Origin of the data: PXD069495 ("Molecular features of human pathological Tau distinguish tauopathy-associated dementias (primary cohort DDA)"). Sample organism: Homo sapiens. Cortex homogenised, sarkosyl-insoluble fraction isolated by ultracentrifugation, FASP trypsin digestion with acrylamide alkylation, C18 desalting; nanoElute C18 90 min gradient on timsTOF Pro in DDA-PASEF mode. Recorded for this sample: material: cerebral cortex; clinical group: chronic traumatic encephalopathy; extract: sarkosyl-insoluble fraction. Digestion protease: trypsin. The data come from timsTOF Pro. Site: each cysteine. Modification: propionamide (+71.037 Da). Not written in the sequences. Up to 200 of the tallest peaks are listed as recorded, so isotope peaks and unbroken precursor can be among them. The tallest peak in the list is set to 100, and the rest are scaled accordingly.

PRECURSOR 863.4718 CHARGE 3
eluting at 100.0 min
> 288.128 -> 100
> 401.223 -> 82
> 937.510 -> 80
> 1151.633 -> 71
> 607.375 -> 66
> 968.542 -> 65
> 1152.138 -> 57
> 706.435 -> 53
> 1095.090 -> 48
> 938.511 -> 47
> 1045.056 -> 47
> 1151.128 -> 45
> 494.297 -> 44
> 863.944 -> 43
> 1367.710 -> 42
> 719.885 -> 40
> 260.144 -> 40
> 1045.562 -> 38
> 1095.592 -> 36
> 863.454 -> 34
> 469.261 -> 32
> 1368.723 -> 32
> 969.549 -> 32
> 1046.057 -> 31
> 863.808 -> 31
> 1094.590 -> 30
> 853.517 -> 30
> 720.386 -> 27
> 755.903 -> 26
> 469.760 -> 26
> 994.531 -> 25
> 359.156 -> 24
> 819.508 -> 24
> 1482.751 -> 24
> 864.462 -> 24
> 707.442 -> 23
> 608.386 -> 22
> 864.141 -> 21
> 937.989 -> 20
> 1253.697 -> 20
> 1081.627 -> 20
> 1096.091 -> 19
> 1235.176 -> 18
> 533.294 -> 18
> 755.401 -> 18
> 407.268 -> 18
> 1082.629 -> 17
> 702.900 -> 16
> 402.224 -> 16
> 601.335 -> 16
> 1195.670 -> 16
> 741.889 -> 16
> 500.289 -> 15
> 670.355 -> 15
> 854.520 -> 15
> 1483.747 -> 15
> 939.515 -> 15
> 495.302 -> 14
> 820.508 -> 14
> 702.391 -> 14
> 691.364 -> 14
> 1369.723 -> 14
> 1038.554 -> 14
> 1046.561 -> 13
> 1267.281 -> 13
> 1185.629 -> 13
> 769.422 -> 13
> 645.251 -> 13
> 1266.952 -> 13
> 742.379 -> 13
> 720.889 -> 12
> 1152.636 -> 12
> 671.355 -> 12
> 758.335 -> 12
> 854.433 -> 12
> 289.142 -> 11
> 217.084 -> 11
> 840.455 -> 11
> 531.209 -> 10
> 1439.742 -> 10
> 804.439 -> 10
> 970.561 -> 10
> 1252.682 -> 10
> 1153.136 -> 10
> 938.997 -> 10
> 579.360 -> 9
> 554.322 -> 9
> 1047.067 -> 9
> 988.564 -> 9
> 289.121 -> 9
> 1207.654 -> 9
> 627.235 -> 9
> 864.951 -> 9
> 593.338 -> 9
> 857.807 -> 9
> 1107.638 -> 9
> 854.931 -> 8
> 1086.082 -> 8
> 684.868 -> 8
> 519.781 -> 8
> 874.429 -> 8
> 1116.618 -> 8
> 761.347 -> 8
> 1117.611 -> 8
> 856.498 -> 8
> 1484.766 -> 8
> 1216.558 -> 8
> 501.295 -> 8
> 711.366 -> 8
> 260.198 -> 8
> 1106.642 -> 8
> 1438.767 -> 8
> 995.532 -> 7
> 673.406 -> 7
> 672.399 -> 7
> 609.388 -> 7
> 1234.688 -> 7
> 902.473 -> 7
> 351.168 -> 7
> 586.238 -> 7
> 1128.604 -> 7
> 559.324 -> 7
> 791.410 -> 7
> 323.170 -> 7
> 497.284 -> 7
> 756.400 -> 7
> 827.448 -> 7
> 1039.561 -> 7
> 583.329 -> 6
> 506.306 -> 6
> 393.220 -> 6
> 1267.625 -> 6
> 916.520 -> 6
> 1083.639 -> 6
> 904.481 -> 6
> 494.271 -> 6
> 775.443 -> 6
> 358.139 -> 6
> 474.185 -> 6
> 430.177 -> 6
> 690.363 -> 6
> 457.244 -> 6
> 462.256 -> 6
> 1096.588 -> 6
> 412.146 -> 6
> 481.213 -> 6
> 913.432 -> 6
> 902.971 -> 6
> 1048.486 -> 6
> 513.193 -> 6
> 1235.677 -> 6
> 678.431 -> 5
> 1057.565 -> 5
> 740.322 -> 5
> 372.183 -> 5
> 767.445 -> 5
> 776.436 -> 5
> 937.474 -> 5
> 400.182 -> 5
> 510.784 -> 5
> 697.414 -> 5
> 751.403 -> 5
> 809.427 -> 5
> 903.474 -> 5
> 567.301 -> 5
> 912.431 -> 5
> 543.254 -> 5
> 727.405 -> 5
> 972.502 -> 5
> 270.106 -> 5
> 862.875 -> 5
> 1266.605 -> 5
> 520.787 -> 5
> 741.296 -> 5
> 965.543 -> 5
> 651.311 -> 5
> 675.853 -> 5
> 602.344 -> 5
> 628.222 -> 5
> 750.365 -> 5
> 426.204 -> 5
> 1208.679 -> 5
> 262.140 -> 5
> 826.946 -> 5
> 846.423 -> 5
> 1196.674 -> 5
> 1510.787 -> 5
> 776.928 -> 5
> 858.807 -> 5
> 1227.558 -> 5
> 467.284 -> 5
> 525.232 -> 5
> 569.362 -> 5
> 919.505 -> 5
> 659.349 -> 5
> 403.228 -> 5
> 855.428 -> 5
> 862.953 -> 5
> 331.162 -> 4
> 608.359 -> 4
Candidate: CLLVTLAAHLPAEFTPAVHASLDK, probability 99%
Modified residues: only the fixed ones
Molecular formula: C118H190N30O33S
Precursor mass error: +4.0 ppm
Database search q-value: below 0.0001
Specificity: one end was not made by the enzyme
Order not shown by the fragments: P11-E13, S21-L22, D23-K24
Peak annotations: b3 401.223, y9 937.510, y22(2+) isotope 1151.633, y22(2+) 2nd isotope 1152.138, y21(2+) isotope 1095.090, y9 isotope 938.511, y20(2+) 1045.056, y22(2+) 1151.128, y13-H2O 1367.710, a2 260.144, y20(2+) isotope 1045.562, y21(2+) 2nd isotope 1095.592, y9(2+) 469.261, y13-H2O isotope 1368.723, y20(2+) 2nd isotope 1046.057, y21(2+) 1094.590, y9(2+) isotope 469.760, y19(2+) 994.531, y14 1482.751, y18(2+) 937.989, y21(2+) 3rd isotope 1096.091, y5 533.294, b3 isotope 402.224, b5 601.335, y14(2+) 741.889, b4 500.289, y6 670.355, y14 isotope 1483.747, y9 2nd isotope 939.515, b13(2+) 702.391, y13-H2O 2nd isotope 1369.723, y10 1038.554, y20(2+) 3rd isotope 1046.561, y11 1185.629, y7 769.422, y22(2+) 3rd isotope 1152.636, y6 isotope 671.355, y8 840.455, y23(2+) 1207.654, b11-H2O(2+) 593.338, precursor-NH3(3+) 857.807, b10 isotope 1107.638, y21-NH3(2+) 1086.082, y10(2+) 519.781, b8 856.498, b4 isotope 501.295, b10 1106.642, y17(2+) 902.473, b9(2+) 497.284, y10 isotope 1039.561, b5-H2O 583.329, y4 462.256, y17(2+) isotope 902.971, b7-H2O 767.445, y10-H2O(2+) 510.784, y7-H2O 751.403, y17(2+) 2nd isotope 903.474, b5 isotope 602.344, y2 262.140, y9-H2O 919.505, b3 2nd isotope 403.228